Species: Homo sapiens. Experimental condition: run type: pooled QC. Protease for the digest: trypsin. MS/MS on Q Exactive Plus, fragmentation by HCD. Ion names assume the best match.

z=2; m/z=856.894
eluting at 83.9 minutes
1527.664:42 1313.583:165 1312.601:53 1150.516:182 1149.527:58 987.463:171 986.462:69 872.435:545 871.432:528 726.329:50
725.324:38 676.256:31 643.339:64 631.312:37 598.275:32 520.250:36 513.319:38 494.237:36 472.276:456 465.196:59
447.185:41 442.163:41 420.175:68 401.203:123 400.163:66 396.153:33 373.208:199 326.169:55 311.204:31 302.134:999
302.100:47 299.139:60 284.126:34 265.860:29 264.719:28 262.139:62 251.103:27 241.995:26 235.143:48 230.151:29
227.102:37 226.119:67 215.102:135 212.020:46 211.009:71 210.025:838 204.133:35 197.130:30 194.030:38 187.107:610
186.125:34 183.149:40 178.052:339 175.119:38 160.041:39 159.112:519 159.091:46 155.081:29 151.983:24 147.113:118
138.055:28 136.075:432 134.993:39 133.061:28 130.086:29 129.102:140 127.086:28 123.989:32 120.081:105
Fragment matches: y1 +K 147.113 | y2 +D 262.139 | y4 +PL 472.276 | y6 +GN 643.339 | y8 +PM 871.432 | y9 +D 986.462 | y10 +Y 1149.527 | b2 +SV 187.107 | b3 +D 302.134 | b4 +V 401.203 | y1-H2O 129.102 | y1-NH3 130.086 | b3-H2O 284.126 | a2 159.112 | a4 373.208 | int(VD) 215.102 | int(PLD) 326.169 | int(PMGN) 400.163 | int(YYD) 442.163 | immonium Y 136.075 | y8 isotope 872.435
Ranking:
* SVDVYYDPMGNPLDK (confidence 99%)
Chemical formula: C76H113N17O26S
Calculated monoisotopic mass: 1711.7763 Da
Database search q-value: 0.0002
Peptide ends: one end was not made by the enzyme
Residues the ladder does not order: S1-V2, P8-M9, G10-N11, P12-L13